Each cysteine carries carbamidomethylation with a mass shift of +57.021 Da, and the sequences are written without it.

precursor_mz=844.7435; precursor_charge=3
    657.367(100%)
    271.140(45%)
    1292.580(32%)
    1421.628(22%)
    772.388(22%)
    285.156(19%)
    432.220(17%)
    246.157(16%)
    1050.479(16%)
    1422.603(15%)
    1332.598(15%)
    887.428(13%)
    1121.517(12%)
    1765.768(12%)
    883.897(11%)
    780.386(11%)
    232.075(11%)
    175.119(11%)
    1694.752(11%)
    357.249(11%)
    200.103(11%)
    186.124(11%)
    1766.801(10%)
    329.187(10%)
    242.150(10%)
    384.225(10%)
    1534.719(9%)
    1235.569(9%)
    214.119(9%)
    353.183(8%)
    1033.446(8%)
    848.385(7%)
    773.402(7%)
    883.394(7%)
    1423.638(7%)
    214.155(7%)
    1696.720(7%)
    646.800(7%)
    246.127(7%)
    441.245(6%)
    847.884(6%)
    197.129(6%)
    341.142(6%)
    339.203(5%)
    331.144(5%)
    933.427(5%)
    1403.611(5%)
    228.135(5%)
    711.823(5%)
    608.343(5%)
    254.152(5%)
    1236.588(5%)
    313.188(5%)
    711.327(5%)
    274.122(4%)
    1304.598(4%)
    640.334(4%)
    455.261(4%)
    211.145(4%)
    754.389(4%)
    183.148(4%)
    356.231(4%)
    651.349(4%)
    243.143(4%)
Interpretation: AAQLGLNVACLEGNAYDDPKGEAR (high, 99%)
Precursor mass error: +0.5 ppm
Intensity explained: 79%
Backbone bonds with an ion: 17 of 23
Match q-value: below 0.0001
Protein's organism: Cupriavidus metallidurans
Order not fixed by the main ion series: A1-Q3, L6-V8, P19-K20, G21-E22
Fragment ions:
    657.367(100%) y(6)
    271.140(45%) b(3)
    1292.580(32%) y(12)
    1421.628(22%) y(13)
    772.388(22%) y(7)
    285.156(19%) internal-GLN
    432.220(17%) y(4)
    246.157(16%) y(2)
    1050.479(16%) y(9)
    1422.603(15%) unknown
    1332.598(15%) unknown
    887.428(13%) y(8)
    1121.517(12%) y(10)
    1765.768(12%) y(16)
    883.897(11%) y(16)²⁺ iso1
    780.386(11%) unknown
    232.075(11%) internal-AC
    175.119(11%) y(1)
    1694.752(11%) y(15)
    357.249(11%) unknown
    200.103(11%) internal-AQ
    186.124(11%) internal-KG
    1766.801(10%) unknown
    329.187(10%) y(6)²⁺
    242.150(10%) internal-QL
    384.225(10%) b(4)
    1534.719(9%) y(14)
    1235.569(9%) y(11)
    214.119(9%) internal-NV
    353.183(8%) unknown
    1033.446(8%) y(9)-NH3
    848.385(7%) y(15)²⁺ iso1
    773.402(7%) unknown
    883.394(7%) y(16)²⁺
    1423.638(7%) unknown
    214.155(7%) internal-QL-CO
    1696.720(7%) unknown
    646.800(7%) y(12)²⁺
    246.127(7%) internal-CL-CO
    441.245(6%) b(5)
    847.884(6%) y(15)²⁺
    197.129(6%) unknown
    341.142(6%) unknown
    339.203(5%) unknown
    331.144(5%) internal-VAC
    933.427(5%) unknown
    1403.611(5%) y(13)-H2O
    228.135(5%) internal-LN
    711.823(5%) y(13)²⁺ iso1
    608.343(5%) unknown
    254.152(5%) unknown
    1236.588(5%) unknown
    313.188(5%) internal-AQL
    711.327(5%) y(13)²⁺
    274.122(4%) internal-CL
    1304.598(4%) unknown
    640.334(4%) y(6)-NH3
    455.261(4%) unknown
    211.145(4%) unknown
    754.389(4%) y(7)-H2O
    183.148(4%) unknown
    356.231(4%) a(4)
    651.349(4%) b(7)-NH3
    243.143(4%) a(3)

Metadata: The sample originates from Cupriavidus metallidurans CH34. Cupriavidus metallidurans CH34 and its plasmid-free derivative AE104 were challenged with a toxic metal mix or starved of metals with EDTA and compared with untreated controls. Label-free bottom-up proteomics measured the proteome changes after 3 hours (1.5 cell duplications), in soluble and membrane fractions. Conditions of this sample: medium: Tris-buffered mineral salt medium with sodium gluconate. Digested with trypsin. MS/MS on Orbitrap Exploris 480, fragmentation by HCD.